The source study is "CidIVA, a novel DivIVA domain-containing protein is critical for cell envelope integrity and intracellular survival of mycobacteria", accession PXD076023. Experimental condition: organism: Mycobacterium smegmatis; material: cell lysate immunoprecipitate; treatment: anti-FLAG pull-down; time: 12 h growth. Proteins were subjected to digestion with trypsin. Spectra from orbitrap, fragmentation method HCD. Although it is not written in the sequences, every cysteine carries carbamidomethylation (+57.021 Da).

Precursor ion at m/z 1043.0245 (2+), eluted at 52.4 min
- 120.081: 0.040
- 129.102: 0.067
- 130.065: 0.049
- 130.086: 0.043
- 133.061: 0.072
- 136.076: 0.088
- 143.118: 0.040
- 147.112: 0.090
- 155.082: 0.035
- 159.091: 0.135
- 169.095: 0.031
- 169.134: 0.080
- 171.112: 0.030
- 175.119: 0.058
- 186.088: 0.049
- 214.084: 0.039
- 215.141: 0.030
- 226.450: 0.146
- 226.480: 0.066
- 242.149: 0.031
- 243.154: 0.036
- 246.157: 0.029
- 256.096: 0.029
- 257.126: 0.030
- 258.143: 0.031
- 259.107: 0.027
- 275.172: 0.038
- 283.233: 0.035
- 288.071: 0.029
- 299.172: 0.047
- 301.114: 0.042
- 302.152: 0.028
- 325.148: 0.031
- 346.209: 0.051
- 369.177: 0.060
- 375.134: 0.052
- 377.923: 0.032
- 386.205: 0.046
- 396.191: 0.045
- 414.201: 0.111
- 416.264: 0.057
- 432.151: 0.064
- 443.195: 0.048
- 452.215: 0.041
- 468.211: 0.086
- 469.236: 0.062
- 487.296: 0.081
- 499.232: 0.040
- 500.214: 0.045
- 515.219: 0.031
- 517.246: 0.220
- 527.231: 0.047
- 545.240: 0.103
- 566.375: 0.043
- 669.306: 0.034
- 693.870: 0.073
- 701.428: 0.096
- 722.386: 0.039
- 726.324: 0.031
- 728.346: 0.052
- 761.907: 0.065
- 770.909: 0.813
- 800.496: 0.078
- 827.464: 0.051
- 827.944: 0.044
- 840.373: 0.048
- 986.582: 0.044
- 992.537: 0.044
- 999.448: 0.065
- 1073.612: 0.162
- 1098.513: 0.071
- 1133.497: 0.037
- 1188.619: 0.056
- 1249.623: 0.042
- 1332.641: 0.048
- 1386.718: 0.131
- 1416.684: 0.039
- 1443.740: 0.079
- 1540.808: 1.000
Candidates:
1. MAGDGLPGPTDSWVTLAGIAR - secure, 99%
Calculated mass: 2084.0361 Da; Error: -0.8 ppm; Bonds covered: 14 of 20; Neutral mass: 2084.034 Da
Fragment ions: y1 +R (175.119), y2 +A (246.157), y4 +GI (416.264), y5 +A (487.296), y7 +TL (701.428), y8 +V (800.496), y9 +W (986.582), y10 +S (1073.612), y11 +D (1188.619), y13 +PT (1386.718), y13 2+ (693.870), y14 +G (1443.740), y14 2+ (722.386), y15 +P (1540.808), y15 2+ (770.909), y16 2+ +L (827.464), b4 (375.134), b5 +G (432.151), b6 +L (545.240), y15-H2O 2+ (761.907), b6-H2O (527.231), a6 (517.246), int. GL-CO (143.118), int. PG (155.082), int. GL (171.112), int. LAG (242.149), int. AGDG (301.114), int. PGPTD (468.211), imm(W) (159.091)